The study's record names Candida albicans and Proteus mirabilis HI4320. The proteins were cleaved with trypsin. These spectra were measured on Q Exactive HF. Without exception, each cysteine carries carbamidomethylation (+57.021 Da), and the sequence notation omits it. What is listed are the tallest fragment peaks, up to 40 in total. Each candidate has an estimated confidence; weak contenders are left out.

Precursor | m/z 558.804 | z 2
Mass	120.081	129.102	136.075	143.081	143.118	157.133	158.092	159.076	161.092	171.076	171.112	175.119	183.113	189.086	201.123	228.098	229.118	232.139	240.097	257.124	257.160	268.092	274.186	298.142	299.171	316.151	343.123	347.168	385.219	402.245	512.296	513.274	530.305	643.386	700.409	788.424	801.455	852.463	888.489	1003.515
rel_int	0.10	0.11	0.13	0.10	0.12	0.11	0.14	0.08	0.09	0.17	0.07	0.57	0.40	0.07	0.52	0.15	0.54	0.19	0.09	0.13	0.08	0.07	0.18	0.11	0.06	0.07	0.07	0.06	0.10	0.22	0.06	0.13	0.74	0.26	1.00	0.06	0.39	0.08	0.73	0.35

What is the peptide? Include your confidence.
{"LDSTGIQQVR": "99%"}

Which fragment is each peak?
[(175.119, "y1"), (274.186, "y2"), (402.245, "y3"), (530.305, "y4"), (643.386, "y5"), (700.409, "y6"), (801.455, "y7"), (888.489, "y8"), (1003.515, "y9"), (229.118, "b2"), (316.151, "b3"), (158.092, "y1-NH3"), (257.160, "y2-NH3"), (385.219, "y3-NH3"), (512.296, "y4-H2O"), (513.274, "y4-NH3"), (298.142, "b3-H2O"), (201.123, "a2"), (143.118, "internal-GI-CO"), (159.076, "internal-TG"), (161.092, "internal-ST-CO"), (171.076, "internal-ST-H2O"), (171.112, "internal-GI"), (189.086, "internal-ST"), (257.124, "internal-QQ"), (299.171, "internal-GIQ")]

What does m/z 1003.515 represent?
The peak at m/z 1003.515 comes from y9, that is, the last 9 residues (DSTGIQQVR), charge 1+.

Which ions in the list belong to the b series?
b2 and b3.

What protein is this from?
Plasmid ATP-dependent helicase (PMI2480, B4EWU7, Proteus mirabilis), residues 210 to 219.